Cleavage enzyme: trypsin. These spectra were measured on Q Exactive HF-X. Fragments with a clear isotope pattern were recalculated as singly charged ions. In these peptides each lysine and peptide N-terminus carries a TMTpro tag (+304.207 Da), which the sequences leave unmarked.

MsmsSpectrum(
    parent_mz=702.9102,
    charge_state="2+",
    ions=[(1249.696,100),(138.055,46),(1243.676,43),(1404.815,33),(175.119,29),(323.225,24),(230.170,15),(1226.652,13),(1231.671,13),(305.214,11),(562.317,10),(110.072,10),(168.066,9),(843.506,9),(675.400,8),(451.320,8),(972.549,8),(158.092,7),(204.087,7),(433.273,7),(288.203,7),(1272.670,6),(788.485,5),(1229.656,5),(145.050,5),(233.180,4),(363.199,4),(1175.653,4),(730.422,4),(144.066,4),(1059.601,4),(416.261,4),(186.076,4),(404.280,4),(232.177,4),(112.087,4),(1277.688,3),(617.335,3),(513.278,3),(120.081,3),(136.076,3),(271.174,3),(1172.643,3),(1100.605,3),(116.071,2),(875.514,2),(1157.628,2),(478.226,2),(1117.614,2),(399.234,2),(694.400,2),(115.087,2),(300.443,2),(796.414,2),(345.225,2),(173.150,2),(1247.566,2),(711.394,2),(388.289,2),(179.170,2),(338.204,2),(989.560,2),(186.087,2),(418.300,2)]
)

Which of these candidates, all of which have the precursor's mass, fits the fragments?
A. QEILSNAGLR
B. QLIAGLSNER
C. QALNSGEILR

Candidate A: QEILSNAGLR. The b and y ions that match come to 15 for A, 3 for B and 5 for C.

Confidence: 99%
What each peak is: 175.119: y1 | 288.203: y2 | 345.225: y3 | 416.261: y4 | 617.335: y6 | 730.422: y7 | 843.506: y8 | 972.549: y9 | 433.273: b1 | 562.317: b2 | 675.400: b3 | 788.485: b4 | 875.514: b5 | 989.560: b6 | 1117.614: b8 | 158.092: y1-NH3 | 271.174: y2-NH3 | 399.234: y4-NH3 | 513.278: y5-NH3 | 694.400: p-NH3^2 | 1404.815: p | 112.087: R-NH3 immonium | 305.214: cleaved tag